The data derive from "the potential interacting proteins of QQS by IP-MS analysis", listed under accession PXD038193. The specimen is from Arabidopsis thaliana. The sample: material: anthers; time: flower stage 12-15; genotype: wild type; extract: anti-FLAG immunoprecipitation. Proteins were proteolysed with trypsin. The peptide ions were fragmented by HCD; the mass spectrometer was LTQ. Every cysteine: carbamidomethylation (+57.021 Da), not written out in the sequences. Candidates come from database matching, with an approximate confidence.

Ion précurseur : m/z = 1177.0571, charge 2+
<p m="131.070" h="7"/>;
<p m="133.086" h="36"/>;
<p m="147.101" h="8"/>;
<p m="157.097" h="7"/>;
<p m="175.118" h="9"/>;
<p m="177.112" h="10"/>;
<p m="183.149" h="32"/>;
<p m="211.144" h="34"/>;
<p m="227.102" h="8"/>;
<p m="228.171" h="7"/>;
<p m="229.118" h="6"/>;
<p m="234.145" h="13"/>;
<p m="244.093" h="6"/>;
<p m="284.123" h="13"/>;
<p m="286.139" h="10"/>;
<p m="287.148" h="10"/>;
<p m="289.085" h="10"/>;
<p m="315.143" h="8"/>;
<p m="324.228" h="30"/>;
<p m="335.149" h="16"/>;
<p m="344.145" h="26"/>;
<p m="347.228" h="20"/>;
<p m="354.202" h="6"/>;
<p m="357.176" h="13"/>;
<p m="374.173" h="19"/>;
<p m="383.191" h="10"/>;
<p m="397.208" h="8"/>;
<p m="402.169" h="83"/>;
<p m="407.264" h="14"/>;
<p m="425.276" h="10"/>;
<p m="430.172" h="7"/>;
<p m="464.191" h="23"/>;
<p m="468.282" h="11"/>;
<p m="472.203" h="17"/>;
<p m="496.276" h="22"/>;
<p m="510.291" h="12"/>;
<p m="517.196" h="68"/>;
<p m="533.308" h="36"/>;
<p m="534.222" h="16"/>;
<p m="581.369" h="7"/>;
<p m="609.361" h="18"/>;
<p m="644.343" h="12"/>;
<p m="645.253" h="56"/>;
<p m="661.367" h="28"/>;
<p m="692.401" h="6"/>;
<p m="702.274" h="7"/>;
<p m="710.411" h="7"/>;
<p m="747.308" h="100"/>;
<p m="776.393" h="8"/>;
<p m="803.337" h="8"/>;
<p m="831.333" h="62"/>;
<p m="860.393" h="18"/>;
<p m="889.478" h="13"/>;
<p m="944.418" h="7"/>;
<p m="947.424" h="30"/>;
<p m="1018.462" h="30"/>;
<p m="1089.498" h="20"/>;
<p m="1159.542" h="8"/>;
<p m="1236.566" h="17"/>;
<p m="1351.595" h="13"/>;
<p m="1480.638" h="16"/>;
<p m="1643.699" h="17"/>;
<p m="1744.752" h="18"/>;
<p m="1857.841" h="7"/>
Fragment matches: 157.097: b2, 175.118: y1, 284.123: internal GEP, 286.139: b3, 324.228: internal PIL, 335.149: y2, 383.191: b4, 397.208: internal GEPI, 425.276: internal PILT, 464.191: y3, 468.282: a5, 496.276: b5, 581.369: a6, 609.361: b6, 692.401: b7-H2O, 710.411: b7, 747.308: y6, 860.393: y7, 947.424: y8, 1018.462: y9, 1089.498: y10, 1236.566: y11, 1351.595: y12, 1480.638: y13, 1643.699: y14, 1744.752: y15, 1857.841: y16
Candidates, best first:
1) VGEPILTYEDFAASLPADECR - 0.99
Modified residues: only the fixed ones; Bond coverage: 17 of 20; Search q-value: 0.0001; Measured neutral mass: 2352.100 Da; Order not shown by the fragments: V1-G2, P16-D18